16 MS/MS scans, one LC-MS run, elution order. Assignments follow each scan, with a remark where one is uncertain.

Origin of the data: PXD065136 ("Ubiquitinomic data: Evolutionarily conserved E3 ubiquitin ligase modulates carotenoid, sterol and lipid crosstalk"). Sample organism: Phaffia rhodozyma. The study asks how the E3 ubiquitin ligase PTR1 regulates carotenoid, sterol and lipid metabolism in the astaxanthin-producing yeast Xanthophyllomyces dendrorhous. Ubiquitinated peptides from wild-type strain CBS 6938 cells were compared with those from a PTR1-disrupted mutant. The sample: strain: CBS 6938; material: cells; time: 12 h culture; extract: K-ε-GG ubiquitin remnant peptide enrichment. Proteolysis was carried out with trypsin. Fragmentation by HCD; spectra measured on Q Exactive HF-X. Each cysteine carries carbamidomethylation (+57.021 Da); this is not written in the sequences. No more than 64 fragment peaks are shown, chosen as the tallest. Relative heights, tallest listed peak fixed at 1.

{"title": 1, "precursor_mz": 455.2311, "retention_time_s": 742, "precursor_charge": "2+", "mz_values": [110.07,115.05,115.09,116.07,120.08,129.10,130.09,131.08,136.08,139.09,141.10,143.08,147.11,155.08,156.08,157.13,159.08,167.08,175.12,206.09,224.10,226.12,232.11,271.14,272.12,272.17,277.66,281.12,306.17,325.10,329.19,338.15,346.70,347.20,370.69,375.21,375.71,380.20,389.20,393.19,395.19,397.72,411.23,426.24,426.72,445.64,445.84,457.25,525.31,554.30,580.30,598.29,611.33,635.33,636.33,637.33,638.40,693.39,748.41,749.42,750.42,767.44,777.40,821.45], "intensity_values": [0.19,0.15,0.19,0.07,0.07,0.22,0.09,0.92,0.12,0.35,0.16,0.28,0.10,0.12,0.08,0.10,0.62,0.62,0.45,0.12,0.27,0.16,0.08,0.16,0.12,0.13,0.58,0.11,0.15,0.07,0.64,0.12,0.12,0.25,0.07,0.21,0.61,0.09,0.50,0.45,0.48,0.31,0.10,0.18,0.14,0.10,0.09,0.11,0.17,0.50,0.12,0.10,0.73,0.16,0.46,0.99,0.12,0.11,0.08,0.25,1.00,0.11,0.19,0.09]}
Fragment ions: none
First choice: no peptide assigned
Neutral mass: 908.448 Da

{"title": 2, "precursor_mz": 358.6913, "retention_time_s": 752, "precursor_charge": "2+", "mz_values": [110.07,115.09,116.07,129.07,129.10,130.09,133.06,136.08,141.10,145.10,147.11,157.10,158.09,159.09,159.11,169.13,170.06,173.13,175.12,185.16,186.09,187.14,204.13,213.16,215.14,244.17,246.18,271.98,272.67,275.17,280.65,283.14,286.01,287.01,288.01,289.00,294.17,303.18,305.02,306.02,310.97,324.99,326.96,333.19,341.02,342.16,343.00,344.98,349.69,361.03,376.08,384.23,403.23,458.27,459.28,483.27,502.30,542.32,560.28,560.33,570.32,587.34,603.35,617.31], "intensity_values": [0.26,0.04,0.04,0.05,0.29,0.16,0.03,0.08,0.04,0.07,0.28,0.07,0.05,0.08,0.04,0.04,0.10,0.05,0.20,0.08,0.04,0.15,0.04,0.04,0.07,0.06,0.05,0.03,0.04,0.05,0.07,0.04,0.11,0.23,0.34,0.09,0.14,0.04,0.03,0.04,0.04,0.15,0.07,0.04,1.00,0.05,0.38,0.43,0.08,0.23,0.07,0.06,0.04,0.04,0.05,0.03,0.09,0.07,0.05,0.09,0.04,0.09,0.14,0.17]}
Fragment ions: none
First choice: no peptide assigned
Neutral mass: 715.368 Da

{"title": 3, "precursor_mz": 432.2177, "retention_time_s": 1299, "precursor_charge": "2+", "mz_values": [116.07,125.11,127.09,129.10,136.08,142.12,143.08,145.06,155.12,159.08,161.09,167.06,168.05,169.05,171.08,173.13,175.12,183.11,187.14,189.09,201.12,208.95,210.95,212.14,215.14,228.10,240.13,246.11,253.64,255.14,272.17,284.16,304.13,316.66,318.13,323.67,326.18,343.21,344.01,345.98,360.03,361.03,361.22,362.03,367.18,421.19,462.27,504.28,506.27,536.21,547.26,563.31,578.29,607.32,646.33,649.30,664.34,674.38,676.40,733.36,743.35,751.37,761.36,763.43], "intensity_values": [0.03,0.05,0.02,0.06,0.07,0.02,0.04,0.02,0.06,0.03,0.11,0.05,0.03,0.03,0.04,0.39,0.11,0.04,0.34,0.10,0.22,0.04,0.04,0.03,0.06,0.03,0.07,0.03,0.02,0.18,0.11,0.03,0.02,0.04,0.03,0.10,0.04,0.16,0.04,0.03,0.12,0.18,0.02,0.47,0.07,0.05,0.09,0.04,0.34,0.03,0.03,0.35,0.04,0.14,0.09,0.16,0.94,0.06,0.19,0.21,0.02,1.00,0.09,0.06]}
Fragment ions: a(2) 187.14, y(5) 649.30, y(1)-18 129.10, b(2) 215.14, y(3) 421.19, y(4) 536.21
First choice: TILDCNK
Assignment confidence: 0.45
Alternative assignments: anything else (0.55)
Neutral mass: 862.421 Da

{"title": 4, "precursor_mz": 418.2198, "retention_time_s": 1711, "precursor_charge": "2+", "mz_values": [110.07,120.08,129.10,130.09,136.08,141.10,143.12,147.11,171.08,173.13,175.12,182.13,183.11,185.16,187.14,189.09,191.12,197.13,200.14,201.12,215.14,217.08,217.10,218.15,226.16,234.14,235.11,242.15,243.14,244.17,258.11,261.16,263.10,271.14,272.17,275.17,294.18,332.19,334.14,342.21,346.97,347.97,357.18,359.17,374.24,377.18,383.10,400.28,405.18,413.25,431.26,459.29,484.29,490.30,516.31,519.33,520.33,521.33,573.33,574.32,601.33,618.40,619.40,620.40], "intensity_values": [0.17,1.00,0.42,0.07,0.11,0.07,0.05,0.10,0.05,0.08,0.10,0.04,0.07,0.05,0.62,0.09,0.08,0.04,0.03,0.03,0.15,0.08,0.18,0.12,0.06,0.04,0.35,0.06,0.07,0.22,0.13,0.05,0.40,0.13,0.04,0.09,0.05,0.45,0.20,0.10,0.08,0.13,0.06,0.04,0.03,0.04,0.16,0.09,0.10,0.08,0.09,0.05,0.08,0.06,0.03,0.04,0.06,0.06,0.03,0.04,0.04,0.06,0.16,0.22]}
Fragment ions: F immonium 120.08, y(2) 332.19, b(2) 263.10, a(2) 235.11, b(3) 334.14, int DAA 258.11, b(4) 405.18, y(3) 431.26, y(4)-18 484.29, y(3)-18 413.25, int AAV 242.15, int DAAV 357.18, a(4) 377.18, y(5) 573.33
First choice: FDAAVK(gg)A
Assignment confidence: 0.40
Alternative assignments: anything else (0.60)
Neutral mass: 834.425 Da

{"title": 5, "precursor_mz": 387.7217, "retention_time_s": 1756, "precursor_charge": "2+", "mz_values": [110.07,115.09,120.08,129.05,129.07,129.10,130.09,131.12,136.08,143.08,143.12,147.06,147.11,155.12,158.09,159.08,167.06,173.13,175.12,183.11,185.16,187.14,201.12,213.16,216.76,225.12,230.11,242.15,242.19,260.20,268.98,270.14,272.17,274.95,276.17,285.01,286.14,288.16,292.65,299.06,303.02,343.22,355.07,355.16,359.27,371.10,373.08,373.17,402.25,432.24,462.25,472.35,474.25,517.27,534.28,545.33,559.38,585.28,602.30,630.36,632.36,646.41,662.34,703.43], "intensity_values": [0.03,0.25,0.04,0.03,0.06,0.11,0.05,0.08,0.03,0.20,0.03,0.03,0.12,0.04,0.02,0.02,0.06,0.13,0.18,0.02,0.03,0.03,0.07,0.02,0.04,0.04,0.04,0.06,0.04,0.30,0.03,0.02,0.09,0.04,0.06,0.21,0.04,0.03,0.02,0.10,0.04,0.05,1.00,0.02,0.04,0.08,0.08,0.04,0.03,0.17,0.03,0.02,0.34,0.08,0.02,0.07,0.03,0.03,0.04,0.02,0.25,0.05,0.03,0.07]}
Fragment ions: y(2) 260.20, a(2) 115.09, y(6) 632.36, b(2) 143.08, y(4) 432.24, y(1) 147.11, y(1)-18 129.10, y(5) 545.33, y(1)-17 130.09, int SIGD 373.17, int IGD 286.14, b(3) 230.11, y(2)-18 242.19
First choice: AASIGDLK
Assignment confidence: 0.75
Alternative assignments: anything else (0.25)
Neutral mass: 773.429 Da
Further peaks fit a co-eluting peptide: AGSSLVLK (2+, m/z 387.74): b(2) 129.07, y(3) 359.27, y(4) 472.35, y(5) 559.38, y(6) 646.41, y(7) 703.43

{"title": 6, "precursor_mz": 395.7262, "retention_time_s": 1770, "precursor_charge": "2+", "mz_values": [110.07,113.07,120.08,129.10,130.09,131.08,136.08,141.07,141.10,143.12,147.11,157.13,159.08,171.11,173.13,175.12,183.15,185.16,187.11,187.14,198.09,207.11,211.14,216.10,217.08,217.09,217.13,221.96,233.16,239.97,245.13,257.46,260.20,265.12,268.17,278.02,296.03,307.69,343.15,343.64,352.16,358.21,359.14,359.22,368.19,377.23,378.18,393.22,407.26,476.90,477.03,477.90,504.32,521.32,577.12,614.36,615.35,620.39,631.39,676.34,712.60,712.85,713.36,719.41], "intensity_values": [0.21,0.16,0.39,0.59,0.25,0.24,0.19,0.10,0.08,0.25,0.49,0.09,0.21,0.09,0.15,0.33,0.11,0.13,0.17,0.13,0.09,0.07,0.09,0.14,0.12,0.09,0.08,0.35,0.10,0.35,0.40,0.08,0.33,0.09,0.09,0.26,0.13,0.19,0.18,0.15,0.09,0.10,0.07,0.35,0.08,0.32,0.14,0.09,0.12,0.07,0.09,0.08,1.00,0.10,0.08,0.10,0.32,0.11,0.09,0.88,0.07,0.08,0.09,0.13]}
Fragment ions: y(4) 504.32, y(1)-18 129.10, y(1) 147.11, F immonium 120.08, y(2) 260.20, y(5)-17 615.35, y(1)-17 130.09, a(2) 131.08, b(2) 159.08, y(6) 719.41, y(3) 407.26, int PFI 358.21, b(2)-18 141.07
First choice: ASQPFIK
Assignment confidence: 0.95
Modifications: none
Calculated mass: 789.4385 Da
Explained intensity: 34%
Protein match: NADH-dehydrogenase (Ubiquinone) (A0A0F7SRV2)
Neutral mass: 789.438 Da

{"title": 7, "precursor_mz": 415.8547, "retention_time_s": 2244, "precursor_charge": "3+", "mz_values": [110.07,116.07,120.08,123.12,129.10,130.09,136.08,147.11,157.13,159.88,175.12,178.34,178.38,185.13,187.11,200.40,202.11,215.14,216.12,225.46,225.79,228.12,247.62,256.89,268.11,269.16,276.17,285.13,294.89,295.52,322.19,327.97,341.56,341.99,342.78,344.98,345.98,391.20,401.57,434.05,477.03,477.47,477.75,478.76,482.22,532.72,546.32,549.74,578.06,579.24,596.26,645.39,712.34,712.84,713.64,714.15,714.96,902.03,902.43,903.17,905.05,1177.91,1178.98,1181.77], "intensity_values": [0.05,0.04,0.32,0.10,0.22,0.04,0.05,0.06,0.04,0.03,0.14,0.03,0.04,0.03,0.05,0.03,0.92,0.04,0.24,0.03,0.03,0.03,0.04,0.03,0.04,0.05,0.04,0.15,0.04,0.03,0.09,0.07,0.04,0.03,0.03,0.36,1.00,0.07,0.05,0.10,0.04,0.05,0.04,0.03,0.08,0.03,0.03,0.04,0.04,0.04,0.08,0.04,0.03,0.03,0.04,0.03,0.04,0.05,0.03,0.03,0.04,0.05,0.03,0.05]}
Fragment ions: F immonium 120.08, y(1) 175.12, y(2) 322.19, y(3) 482.22, y(4) 596.26, b(3) 391.20, y(4)-17 579.24, y(8)(2+) 549.74, b(2) 276.17
First choice: FKDMQNCFR
Assignment confidence: 0.98
Modifications: only the fixed ones
Calculated mass: 1244.5430 Da
Explained intensity: 15%
Protein match: Mitochondrial intermembrane space import and assembly protein 40 (A0A0F7SHG2)
Neutral mass: 1244.542 Da

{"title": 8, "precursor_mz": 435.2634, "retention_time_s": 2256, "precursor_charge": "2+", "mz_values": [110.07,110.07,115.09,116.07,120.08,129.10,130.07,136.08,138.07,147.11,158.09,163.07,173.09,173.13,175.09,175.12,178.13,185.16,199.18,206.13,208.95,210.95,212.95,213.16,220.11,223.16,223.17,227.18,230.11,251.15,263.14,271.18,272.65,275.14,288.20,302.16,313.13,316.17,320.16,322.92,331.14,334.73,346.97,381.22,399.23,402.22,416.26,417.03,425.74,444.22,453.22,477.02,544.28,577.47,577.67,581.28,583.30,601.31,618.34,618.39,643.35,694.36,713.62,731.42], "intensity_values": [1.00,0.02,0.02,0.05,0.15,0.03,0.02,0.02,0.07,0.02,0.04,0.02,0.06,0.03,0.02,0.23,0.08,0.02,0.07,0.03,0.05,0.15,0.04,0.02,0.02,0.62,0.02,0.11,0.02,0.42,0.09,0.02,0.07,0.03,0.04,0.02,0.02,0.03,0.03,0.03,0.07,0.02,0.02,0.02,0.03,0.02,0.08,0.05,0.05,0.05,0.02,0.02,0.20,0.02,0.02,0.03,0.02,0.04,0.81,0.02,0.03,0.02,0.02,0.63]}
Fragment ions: y(1) 175.12, y(5) 544.28, b(2) 227.18, a(2) 199.18, y(5)(2+) 272.65, y(1)-17 158.09, y(6) 643.35
First choice: LLVPGTNR
Assignment confidence: 0.30
Alternative assignments: anything else (0.70)
Neutral mass: 868.512 Da

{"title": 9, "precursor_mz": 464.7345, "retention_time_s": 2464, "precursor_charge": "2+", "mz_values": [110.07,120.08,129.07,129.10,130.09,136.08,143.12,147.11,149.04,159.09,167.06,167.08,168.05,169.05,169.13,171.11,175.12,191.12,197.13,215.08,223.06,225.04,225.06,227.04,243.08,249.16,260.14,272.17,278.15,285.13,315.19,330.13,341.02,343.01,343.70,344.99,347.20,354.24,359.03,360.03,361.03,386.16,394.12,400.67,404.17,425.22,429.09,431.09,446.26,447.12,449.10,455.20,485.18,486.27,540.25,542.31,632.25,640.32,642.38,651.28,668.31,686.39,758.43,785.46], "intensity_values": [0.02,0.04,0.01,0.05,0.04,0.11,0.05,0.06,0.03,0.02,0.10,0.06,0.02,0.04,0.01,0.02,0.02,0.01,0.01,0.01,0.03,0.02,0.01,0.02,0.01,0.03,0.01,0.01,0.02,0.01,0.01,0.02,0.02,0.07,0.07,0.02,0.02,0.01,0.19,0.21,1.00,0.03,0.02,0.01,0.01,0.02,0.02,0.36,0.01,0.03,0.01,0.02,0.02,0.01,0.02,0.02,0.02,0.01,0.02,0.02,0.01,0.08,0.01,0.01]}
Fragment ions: none
First choice: no reliable match
Neutral mass: 927.454 Da

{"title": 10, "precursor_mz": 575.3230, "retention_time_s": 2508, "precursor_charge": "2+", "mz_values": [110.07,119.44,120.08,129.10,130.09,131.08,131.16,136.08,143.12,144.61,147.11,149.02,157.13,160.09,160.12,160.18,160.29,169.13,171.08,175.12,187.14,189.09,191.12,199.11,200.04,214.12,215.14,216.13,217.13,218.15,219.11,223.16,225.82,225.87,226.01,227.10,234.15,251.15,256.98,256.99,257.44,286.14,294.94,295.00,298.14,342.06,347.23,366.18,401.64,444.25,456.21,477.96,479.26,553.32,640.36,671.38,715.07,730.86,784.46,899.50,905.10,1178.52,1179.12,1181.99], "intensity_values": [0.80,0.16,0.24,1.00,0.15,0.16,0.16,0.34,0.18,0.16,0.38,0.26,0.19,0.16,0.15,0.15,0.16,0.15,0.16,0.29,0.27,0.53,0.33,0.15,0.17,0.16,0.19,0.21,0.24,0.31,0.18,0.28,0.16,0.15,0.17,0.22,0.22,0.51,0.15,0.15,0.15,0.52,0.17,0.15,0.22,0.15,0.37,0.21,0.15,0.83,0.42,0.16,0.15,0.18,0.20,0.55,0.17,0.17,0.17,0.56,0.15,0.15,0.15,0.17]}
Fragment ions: H immonium 110.07, y(9) 899.50, y(7) 671.38, b(2) 251.15, y(1) 175.12, a(2) 223.16, b(3) 366.18, y(8) 784.46, b(4) 479.26
First choice: HLDIPAGTAVR
Assignment confidence: 0.65
Alternative assignments: anything else (0.35)
Neutral mass: 1148.631 Da

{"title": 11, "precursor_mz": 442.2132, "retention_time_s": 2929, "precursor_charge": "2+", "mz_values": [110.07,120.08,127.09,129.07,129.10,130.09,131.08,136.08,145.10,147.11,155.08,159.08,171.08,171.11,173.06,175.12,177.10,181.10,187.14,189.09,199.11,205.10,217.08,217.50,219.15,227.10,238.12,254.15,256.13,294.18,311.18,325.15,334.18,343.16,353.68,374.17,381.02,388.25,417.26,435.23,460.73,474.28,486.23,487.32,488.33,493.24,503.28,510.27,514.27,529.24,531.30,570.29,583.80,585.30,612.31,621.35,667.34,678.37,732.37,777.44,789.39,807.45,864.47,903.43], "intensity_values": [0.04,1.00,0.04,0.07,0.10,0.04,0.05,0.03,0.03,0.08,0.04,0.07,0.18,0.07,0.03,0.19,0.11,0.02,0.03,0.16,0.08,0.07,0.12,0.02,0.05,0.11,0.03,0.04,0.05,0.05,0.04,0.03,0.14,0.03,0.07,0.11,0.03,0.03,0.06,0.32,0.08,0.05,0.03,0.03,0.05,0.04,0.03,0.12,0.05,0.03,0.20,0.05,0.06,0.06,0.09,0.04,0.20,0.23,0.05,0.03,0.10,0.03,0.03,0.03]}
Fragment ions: F immonium 120.08, y(5) 667.34, a(2) 189.09, y(5)(2+) 334.18, b(2) 217.08, int PEF 374.17, y(1)-18 129.10, y(1) 147.11, y(2) 294.18, y(4) 570.29, y(1)-17 130.09
First choice: TDPEFFK
Assignment confidence: 0.40
Alternative assignments: anything else (0.60)
Neutral mass: 882.412 Da

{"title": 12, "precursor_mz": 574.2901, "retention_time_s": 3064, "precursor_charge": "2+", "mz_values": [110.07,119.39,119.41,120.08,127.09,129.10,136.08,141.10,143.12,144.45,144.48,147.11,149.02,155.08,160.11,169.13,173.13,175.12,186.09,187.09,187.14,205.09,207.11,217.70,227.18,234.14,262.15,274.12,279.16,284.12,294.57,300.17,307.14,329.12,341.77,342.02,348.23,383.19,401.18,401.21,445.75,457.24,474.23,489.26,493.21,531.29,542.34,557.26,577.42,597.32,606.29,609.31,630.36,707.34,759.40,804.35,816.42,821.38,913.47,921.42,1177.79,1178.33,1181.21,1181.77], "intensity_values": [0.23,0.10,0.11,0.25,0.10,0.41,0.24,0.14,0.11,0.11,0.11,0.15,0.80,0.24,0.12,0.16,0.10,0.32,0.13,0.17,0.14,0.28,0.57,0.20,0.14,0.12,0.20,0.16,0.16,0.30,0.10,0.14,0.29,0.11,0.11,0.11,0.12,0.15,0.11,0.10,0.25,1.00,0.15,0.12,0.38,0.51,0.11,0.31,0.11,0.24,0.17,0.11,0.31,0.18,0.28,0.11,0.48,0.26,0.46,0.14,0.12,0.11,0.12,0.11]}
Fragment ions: y(9)(2+) 457.24, a(2) 207.11, y(5) 531.29, y(8) 816.42, y(9) 913.47, y(1) 175.12, y(6) 630.36, int PGE 284.12, y(7) 759.40, F immonium 120.08, int PGEV 383.19
First choice: SFPGEVGAVER
Assignment confidence: 0.98
Modifications: none
Calculated mass: 1146.5669 Da
Explained intensity: 33%
Protein match: Ribosomal protein S35, mitochondrial (A0A0F7SF63)
Neutral mass: 1146.566 Da

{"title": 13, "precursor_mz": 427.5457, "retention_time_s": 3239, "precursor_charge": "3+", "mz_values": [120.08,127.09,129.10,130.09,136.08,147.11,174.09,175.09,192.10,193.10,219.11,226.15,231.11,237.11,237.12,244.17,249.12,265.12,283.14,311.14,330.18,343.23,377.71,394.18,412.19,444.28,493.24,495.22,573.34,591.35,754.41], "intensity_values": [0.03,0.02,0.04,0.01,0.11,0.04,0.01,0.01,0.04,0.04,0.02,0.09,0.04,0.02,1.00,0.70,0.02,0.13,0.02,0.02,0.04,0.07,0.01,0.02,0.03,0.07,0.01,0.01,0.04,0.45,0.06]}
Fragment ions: Y immonium 136.08, F immonium 120.08, a(2) 175.09
First choice: AMGTAGGLYHFR
Assignment confidence: 0.50
Alternative assignments: anything else (0.50)
Neutral mass: 1279.615 Da
Further peaks fit a co-eluting peptide: TYFTVPK (2+, m/z 428.23): y(1) 147.11, y(2) 244.17, b(2) 265.12, y(3) 343.23, b(3) 412.19, y(4) 444.28, y(5) 591.35, y(6) 754.41

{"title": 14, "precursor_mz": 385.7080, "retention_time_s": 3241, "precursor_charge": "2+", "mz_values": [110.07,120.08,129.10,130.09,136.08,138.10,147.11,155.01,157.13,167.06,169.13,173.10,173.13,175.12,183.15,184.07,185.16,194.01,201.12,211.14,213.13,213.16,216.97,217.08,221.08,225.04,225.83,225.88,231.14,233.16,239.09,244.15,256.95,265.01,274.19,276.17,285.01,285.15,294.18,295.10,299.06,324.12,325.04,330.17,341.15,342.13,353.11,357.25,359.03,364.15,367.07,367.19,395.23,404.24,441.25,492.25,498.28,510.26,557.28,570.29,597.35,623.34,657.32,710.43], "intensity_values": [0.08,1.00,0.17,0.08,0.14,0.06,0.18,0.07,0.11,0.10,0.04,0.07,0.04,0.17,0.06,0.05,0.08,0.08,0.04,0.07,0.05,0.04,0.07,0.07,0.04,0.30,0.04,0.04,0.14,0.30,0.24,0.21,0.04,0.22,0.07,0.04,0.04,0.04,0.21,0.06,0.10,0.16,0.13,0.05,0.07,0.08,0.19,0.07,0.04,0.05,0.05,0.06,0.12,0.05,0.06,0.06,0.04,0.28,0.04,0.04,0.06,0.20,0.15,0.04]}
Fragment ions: none
First choice: no reliable match
Neutral mass: 769.401 Da

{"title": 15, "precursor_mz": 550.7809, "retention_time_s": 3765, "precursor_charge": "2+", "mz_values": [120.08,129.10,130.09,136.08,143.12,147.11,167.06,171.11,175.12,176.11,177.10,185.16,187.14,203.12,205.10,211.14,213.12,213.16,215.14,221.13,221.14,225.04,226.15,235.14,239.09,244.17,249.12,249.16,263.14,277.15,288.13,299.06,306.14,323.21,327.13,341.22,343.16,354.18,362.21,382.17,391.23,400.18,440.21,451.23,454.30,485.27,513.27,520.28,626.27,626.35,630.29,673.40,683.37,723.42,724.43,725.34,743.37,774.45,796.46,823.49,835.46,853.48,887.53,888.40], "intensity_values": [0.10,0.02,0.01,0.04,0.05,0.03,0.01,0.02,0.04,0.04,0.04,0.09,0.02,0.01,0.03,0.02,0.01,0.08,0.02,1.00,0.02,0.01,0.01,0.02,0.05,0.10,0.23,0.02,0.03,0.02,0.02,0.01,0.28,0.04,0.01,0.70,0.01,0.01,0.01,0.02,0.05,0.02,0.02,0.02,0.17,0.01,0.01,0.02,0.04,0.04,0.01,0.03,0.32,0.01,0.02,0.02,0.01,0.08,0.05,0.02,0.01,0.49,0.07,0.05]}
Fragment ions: F immonium 120.08, a(2) 185.16, b(2) 213.16, y(7) 888.40, Y immonium 136.08, y(5) 626.27, y(1) 175.12, y(6) 725.34
First choice: IVYVFGCSR
Assignment confidence: 0.55
Alternative assignments: anything else (0.45)
Neutral mass: 1099.547 Da
Further peaks fit a co-eluting peptide: TFGIGGDLPPK (2+, m/z 551.30): y(1) 147.11, y(2) 244.17, b(2) 249.12, b(3) 306.14, y(3) 341.22, y(4) 454.30, y(6) 626.35, y(7) 683.37, y(8) 796.46, y(9) 853.48

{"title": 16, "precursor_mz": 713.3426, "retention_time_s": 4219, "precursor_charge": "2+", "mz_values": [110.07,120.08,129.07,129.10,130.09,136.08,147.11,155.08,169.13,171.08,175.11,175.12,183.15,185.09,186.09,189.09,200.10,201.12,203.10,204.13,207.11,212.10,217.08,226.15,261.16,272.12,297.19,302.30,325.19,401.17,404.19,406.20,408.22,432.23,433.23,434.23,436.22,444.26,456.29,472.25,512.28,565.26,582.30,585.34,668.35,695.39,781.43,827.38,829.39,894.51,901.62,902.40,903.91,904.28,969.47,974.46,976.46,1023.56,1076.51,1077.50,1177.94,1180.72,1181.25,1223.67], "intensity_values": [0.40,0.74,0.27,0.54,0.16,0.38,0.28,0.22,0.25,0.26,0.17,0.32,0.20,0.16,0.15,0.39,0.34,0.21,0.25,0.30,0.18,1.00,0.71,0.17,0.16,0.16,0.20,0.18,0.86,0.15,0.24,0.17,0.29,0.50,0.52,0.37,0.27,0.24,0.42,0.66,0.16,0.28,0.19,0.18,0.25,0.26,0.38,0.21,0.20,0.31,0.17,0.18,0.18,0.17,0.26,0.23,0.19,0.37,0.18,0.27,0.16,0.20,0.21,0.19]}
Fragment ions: none
First choice: not identified
Neutral mass: 1424.671 Da